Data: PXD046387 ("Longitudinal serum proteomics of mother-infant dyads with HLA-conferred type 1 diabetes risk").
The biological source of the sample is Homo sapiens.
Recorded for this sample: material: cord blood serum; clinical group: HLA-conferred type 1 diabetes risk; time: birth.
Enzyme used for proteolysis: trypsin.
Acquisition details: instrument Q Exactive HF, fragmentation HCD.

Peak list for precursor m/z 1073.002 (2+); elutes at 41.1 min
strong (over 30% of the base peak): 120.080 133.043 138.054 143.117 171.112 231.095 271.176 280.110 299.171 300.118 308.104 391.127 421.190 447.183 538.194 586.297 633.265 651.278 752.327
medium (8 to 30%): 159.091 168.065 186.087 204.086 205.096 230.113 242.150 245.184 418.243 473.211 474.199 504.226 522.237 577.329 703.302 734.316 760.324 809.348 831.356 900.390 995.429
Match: TEC(+57.02)FITGWGETQGTFGAGLL (probable)
Modifications: carbamidomethylation on C3
Bond coverage: 9 of 19
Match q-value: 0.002
Source protein: Plasminogen (PLG, P00747)
Location: 697-716
Taxon: Homo sapiens
Observed mass: 2143.989 Da
Fragment ions: 120.08 immonium F, 133.04 immonium C(cam), 159.09 immonium W, 186.09 internal GAG, 231.10 b2+, 242.15 internal AGL, 245.18 y2+, 299.17 internal GAGL, 391.13 b3+, 421.19 internal C(+57.02)FI, 474.20 internal WGET, 522.24 internal C(+57.02)FIT, 538.19 b4+, 577.33 y6+, 633.27 b5-H2O+, 651.28 b5+, 734.32 b6-H2O+, 752.33 b6+, 809.35 b7+, 995.43 b8+